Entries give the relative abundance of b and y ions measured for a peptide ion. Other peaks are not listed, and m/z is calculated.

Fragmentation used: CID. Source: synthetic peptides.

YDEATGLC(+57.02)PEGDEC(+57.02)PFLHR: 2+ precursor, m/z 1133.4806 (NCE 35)
408.14	2	b3
425.26	4	y3
479.18	1	b4
572.33	1	y4
580.22	1	b5
630.28	2	y10 2+
637.25	2	b6
669.38	21	y5
678.80	4	y11 2+
750.33	6	b7
758.82	5	y12 2+
829.41	20	y6
843.87	11	y14 2+
894.40	18	y15 2+
910.36	9	b8
929.91	15	y16 2+
958.46	38	y7
994.44	37	y17 2+
1007.41	1	b9
1046.42	1	b18 2+
1051.95	3	y18 2+
1073.48	6	y8
1136.46	1	b10
1193.48	1	b11
1259.55	4	y10
1308.50	7	b12
1356.60	100	y11
1437.55	3	b13
1516.63	46	y12
1597.58	3	b14
1629.71	5	y13
1686.74	10	y14
1694.63	1	b15
1787.78	4	y15
1841.70	2	b16
1858.82	1	y16
1954.78	2	b17

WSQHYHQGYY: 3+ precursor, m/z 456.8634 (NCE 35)
182.08	42	y1
270.12	1	b4 2+
274.12	1	b2
345.14	4	y2
351.65	1	b5 2+
402.17	1	y3
402.18	1	b3
415.68	1	y6 2+
420.18	6	b6 2+
484.21	4	y7 2+
484.21	4	b7 2+
512.72	13	b8 2+
530.22	4	y4
539.24	5	b4
548.24	3	y8 2+
591.75	36	y9 2+
594.25	100	b9 2+
667.28	1	y5
702.30	1	b5
830.35	1	y6
839.36	1	b6
967.41	1	y7
967.42	1	b7
1024.44	1	b8

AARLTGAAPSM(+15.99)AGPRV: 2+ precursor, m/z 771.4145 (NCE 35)
299.18	20	b3
371.24	2	y3
412.27	9	b4
428.26	7	y4
451.23	2	y9 2+
486.75	1	y10 2+
499.30	11	y5
513.31	5	b5
570.34	13	b6
586.30	2	b13 2+
622.33	2	y13 2+
641.37	23	b7
646.33	1	y6
700.38	17	y14 2+
712.41	100	b8
712.88	100	b15 2+
733.37	18	y7
809.46	3	b9
830.42	44	y8
896.49	16	b10
901.46	22	y9
972.49	14	y10
1029.51	26	y11
1043.53	12	b11
1114.57	11	b12
1130.56	26	y12
1171.59	13	b13
1243.65	22	y13

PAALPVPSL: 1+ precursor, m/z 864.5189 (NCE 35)
240.13	1	b3
316.19	40	y3
353.22	24	b4
415.26	1	y4
450.27	12	b5
512.31	57	y5
549.34	100	b6
625.39	10	y6
646.39	4	b7
696.43	2	y7
733.42	9	b8
767.47	1	y8

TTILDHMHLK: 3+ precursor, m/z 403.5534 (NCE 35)
147.11	1	y1
199.13	1	y3 2+
203.10	11	b2
260.20	1	y2
264.65	1	y4 2+
316.19	1	b3
333.18	5	y5 2+
341.18	1	b6 2+
390.69	2	y6 2+
397.26	14	y3
406.70	1	b7 2+
429.27	1	b4
447.24	14	y7 2+
475.23	1	b8 2+
503.78	100	y8 2+
528.30	1	y4
531.77	2	b9 2+
544.30	1	b5
554.30	13	y9 2+
665.36	1	y5
681.36	1	b6
780.38	1	y6
812.40	1	b7
893.47	1	y7
949.46	1	b8

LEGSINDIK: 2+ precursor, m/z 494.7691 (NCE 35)
147.11	1	y1
243.13	29	b2
245.14	1	y4 2+
260.20	6	y2
300.16	2	b3
345.20	1	y6 2+
373.71	1	y7 2+
375.22	2	y3
387.19	2	b4
438.23	3	y8 2+
489.27	2	y4
500.27	1	b5
602.35	7	y5
614.31	1	b6
689.38	4	y6
729.34	8	b7
746.40	100	y7
842.43	2	b8
875.45	7	y8

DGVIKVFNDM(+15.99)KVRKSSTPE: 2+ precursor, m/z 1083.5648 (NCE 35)
346.16	1	y3
385.21	8	b4
433.19	1	y4
513.30	2	b5
516.30	1	y9 2+
520.22	1	y5
568.28	2	b10 2+
612.37	18	b6
632.32	2	b11 2+
647.33	2	y11 2+
648.32	11	y6
704.35	1	y12 2+
759.44	11	b7
804.42	31	y7
823.96	19	b14 2+
827.42	3	y14 2+
867.47	10	b15 2+
873.48	11	b8
891.46	16	y15 2+
903.49	25	y8
910.99	15	b16 2+
948.01	10	y16 2+
961.51	98	b17 2+
988.51	46	b9
997.54	4	y17 2+
1010.04	83	b18 2+
1026.05	100	y18 2+
1031.58	14	y9
1135.55	3	b10
1178.62	44	y10
1263.64	5	b11
1293.65	11	y11
1362.71	5	b12
1407.69	12	y12
1518.81	8	b13
1554.76	21	y13
1646.90	2	b14
1653.83	15	y14
1733.94	3	b15
1781.92	4	y15
1820.97	1	b16
1895.01	1	y16
1922.02	1	b17

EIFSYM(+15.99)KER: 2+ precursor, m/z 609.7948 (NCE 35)
175.12	3	y1
243.13	9	b2
290.15	1	y4 2+
304.16	7	y2
390.20	2	b3
415.20	12	y6 2+
432.26	12	y3
458.22	1	b7 2+
477.23	2	b4
488.73	100	y7 2+
522.74	1	b8 2+
545.27	28	y8 2+
579.29	23	y4
640.30	1	b5
742.36	21	y5
787.33	1	b6
829.39	42	y6
915.43	2	b7
976.46	42	y7
1044.47	7	b8
1089.54	1	y8

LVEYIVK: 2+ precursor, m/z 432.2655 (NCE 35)
147.11	1	y1
213.16	25	b2
246.18	1	y2
326.19	1	y5 2+
342.20	2	b3
359.27	1	y3
375.72	1	y6 2+
505.27	1	b4
522.33	6	y4
618.35	1	b5
651.37	100	y5
717.42	3	b6
750.44	7	y6

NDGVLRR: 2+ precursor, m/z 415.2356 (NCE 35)
175.12	4	y1
230.08	1	b2
272.19	1	y4 2+
287.10	2	b3
300.70	100	y5 2+
328.18	1	b6 2+
331.22	1	y2
358.21	3	y6 2+
386.17	2	b4
444.30	2	y3
499.25	1	b5
543.37	1	y4
600.39	1	y5
655.35	4	b6
715.42	1	y6

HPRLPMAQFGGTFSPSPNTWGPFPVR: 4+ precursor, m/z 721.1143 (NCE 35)
235.12	3	b2
244.80	4	b6 3+
268.48	2	b7 3+
274.19	1	y2
301.18	1	b5 2+
308.18	7	y5 2+
311.17	3	b8 3+
336.70	10	y6 2+
360.19	2	b9 3+
366.70	3	b6 2+
371.24	13	y3
391.22	2	b3
398.21	1	b11 3+
402.22	4	b7 2+
429.73	6	y7 2+
466.25	10	b8 2+
480.26	7	y8 2+
480.91	4	b13 3+
504.30	7	b4
518.31	8	y4
537.28	6	y9 2+
542.27	3	b15 3+
568.30	12	b10 2+
571.28	16	b16 3+
585.81	49	y10 2+
596.81	5	b11 2+
601.36	9	b5
603.63	5	b17 3+
615.36	58	y5
629.32	15	y11 2+
641.65	10	b18 3+
647.33	20	b12 2+
672.38	74	y6
675.33	44	b19 3+
677.85	42	y12 2+
721.36	1	y13 2+
732.40	8	b6
737.36	13	b20 3+
756.37	51	b21 3+
764.38	42	b14 2+
788.72	2	b22 3+
794.90	4	y14 2+
803.43	4	b7
837.74	17	b23 3+
845.42	4	y15 2+
856.42	100	b16 2+
858.46	22	y7
873.93	9	y16 2+
902.44	5	y17 2+
903.11	33	b25 3+
915.46	7	y25 3+
931.49	7	b8
959.51	15	y8
961.97	23	b18 2+
975.98	6	y18 2+
1012.49	48	b19 2+
1073.55	5	y9
1078.56	3	b9
1105.53	25	b20 2+
1134.04	24	b21 2+
1135.58	1	b10
1170.61	9	y10
1182.57	1	b22 2+
1189.57	1	y22 2+
1192.60	2	b11
1256.10	2	b23 2+
1257.64	4	y11
1293.65	2	b12
1304.63	1	b24 2+
1354.69	1	y12
1441.72	1	y13
1527.75	1	b14
1689.84	1	y15